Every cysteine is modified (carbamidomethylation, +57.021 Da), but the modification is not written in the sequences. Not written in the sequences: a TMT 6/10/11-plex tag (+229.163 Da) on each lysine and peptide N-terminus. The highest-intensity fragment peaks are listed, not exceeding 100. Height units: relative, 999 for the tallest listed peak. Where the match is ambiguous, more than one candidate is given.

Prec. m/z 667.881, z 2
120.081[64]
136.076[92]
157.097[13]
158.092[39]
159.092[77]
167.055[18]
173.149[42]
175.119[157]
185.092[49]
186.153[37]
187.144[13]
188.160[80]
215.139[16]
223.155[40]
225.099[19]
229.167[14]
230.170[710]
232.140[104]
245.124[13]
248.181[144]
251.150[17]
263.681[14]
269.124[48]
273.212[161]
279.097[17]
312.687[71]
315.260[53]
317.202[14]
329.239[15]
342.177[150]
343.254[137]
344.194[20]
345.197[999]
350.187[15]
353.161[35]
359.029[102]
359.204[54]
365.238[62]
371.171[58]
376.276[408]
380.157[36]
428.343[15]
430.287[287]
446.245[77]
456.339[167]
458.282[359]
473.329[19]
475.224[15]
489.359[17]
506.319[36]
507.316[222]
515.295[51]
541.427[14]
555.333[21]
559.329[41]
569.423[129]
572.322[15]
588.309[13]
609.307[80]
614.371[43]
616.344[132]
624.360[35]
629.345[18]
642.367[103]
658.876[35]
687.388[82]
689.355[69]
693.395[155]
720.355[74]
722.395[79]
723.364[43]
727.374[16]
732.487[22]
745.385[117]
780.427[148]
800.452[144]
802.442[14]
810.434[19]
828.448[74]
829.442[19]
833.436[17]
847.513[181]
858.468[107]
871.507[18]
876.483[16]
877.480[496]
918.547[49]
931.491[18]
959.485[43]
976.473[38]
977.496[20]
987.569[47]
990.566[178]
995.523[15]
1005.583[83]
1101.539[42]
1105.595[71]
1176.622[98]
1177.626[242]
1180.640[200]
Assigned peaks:
mz,ion
376.276,y1 +K
507.316,y2 +M
693.395,y3 +W
780.427,y4 +S
877.480,y5 +P
990.566,y6 +L
345.197,b1 +D
458.282,b2 +L
555.333,b3 +P
642.367,b4 +S
828.448,b5 +W
959.485,b6 +M
624.360,b4-H2O
810.434,b5-H2O
317.202,a1
430.287,a2
614.371,a4
800.452,a5
931.491,a6
658.876,prec-H2O++
353.161,internal-PSW-H2O
371.171,internal-PSW
159.092,imm(W)
230.170,intact tag
Candidate peptides:
#1 DLPSWMK - 99%
Modifications: only the fixed ones
Molecular formula: C56[13C]8H101N11[15N]2O15S
Intensity explained: 51%
Bonds covered: 6 of 6
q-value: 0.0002
Protein: DNA-dependent protein kinase catalytic subunit (PRKDC, P78527)
Residues: 2121-2127
Organism: Homo sapiens

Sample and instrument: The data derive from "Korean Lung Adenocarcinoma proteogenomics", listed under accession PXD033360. The material is from Homo sapiens. Sample details: material: lung tissue; clinical group: never-smoker lung adenocarcinoma without EGFR or ALK alteration; extract: tryptic peptides, high-pH reversed-phase fraction, global proteome; fraction: 13. Proteolysis: trypsin. The measurements used Q Exactive as the mass spectrometer and HCD for fragmentation.